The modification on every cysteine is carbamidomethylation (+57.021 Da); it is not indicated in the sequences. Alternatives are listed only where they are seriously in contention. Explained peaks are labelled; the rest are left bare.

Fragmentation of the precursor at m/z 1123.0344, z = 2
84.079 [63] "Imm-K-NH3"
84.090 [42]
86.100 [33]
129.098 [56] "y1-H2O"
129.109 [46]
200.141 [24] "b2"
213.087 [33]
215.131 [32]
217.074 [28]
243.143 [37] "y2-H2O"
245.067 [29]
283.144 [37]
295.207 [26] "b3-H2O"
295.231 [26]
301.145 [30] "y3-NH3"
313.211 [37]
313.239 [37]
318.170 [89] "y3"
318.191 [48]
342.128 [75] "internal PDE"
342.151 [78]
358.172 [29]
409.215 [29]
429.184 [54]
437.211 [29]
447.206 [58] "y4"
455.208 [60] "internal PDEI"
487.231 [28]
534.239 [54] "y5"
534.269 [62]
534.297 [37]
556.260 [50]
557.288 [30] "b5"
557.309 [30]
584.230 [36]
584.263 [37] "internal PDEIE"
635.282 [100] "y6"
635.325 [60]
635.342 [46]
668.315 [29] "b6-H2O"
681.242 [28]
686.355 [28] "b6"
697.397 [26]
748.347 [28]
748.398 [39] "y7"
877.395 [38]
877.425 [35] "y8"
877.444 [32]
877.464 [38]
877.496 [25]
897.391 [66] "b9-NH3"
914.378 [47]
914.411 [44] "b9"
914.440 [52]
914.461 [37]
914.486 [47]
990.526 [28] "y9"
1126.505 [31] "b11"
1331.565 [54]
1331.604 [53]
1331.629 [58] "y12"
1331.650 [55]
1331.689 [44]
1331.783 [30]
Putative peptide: KAIEDEGGNPDEIEITSEGNK, almost certain
Mods: none
Bonds covered: 12 of 20
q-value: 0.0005
Observed mass: 2244.054 Da
Stretches of unproven order: K1-A2, I3-D5, G7-N9, P10-D11, G19-K21

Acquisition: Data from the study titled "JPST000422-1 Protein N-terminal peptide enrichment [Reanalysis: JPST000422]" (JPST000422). Sample details: run type: fraction series; organism: Homo sapiens; strain: HEK293T; material: cells; extract: TrypN digest, SCX salt gradient fractionation; fraction: SCX fraction 30. The digesting enzyme was trypsin. Mass spectrometer: Orbitrap Fusion Lumos.